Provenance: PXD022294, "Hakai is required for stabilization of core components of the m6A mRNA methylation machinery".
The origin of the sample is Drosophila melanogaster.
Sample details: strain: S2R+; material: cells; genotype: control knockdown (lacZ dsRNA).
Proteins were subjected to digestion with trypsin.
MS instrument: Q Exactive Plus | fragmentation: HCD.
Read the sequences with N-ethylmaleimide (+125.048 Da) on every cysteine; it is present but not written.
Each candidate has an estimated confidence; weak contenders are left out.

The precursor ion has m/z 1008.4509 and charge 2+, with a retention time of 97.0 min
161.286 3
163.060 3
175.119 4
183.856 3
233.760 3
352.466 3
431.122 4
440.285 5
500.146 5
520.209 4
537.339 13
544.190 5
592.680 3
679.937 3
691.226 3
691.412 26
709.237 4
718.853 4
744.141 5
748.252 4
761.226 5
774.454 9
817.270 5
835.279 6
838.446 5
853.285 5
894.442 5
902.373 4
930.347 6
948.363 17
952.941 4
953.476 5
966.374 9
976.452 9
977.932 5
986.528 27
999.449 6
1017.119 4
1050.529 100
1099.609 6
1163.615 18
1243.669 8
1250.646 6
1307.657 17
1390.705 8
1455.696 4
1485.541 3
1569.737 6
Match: TSEEDM(+15.99)GSLPDM(+15.99)PGPPPVK
Est. probability: 0.99
Elemental formula: C84H134N20O33S2; Share of listed intensity explained: 80%; Bonds covered: 10 of 18; Precursor neutral mass: 2014.887 Da; Residues whose order the peaks leave open: T1-E4, D5-M6, P13-G14, P16-K19
Explained peaks: 440.285 y4, 537.339 y5, 544.190 b5-H2O, 691.226 b6-H2O, 691.412 y7, 709.237 b6, 718.853 y14-H2O++, 748.252 b7-H2O, 774.454 y8-CH4SO, 835.279 b8-H2O, 838.446 y8, 853.285 b8, 902.373 b9-CH4SO, 948.363 b9-H2O, 953.476 y9, 966.374 b9, 976.452 precursor-CH4SO++, 986.528 y10-CH4SO, 999.449 precursor-H2O++, 1050.529 y10, 1099.609 y11-CH4SO, 1163.615 y11, 1243.669 y13-CH4SO, 1250.646 y12, 1307.657 y13, 1390.705 y14-CH4SO, 1569.737 y15